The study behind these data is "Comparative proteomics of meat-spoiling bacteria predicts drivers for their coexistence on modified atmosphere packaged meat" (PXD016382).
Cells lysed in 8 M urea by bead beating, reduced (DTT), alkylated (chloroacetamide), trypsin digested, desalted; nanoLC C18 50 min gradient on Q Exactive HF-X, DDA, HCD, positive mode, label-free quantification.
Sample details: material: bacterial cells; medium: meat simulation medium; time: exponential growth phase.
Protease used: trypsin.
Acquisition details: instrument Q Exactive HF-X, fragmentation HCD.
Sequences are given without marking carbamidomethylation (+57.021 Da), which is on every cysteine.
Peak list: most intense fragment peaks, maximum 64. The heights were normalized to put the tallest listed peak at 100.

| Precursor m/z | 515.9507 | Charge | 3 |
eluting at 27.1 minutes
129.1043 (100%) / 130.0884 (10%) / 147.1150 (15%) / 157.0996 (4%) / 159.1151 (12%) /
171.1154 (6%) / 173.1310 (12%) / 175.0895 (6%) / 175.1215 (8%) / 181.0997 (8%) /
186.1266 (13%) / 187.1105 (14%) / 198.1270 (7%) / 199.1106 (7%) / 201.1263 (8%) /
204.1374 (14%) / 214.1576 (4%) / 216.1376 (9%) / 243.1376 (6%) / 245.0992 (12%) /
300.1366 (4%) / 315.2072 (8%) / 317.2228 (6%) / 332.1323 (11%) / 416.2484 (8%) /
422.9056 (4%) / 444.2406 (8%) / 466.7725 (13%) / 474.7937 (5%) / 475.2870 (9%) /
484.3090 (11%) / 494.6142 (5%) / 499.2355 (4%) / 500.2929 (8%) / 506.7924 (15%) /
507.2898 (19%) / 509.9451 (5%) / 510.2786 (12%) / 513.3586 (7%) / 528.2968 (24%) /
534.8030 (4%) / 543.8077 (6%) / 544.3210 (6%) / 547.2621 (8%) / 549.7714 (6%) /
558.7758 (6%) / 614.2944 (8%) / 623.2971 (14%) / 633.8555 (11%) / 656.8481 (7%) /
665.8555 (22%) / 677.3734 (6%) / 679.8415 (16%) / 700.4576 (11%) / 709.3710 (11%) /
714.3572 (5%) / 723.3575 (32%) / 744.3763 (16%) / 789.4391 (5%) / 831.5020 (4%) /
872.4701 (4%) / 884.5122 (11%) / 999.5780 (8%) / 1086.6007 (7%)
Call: KSPM[+15.9949]SPW[+15.9949]GKPTLGK
Confidence: 70%
Interpreted peaks: {"129.10": "y1-18", "130.09": "y1-17", "147.12": "y1", "157.10": "b3^2+", "159.12": "y3^2+", "186.13": "y2-18", "187.11": "y2-17", "198.13": "b2-18", "199.11": "b2-17", "201.13": "y4-17^2+", "204.14": "y2", "216.14": "b2", "317.22": "y3", "332.13": "SPM[+15.9949] internal", "444.24": "y12^3+", "494.61": "p-64^3+", "500.29": "y9^2+", "509.95": "p-18^3+", "510.28": "p-17^3+", "534.80": "y10-18^2+", "543.81": "y10^2+", "547.26": "b5", "633.86": "y12-64^2+", "656.85": "y12-18^2+", "665.86": "y12^2+", "677.37": "y13-64^2+", "709.37": "y13^2+", "884.51": "y8-18", "999.58": "y9", "1086.60": "y10"}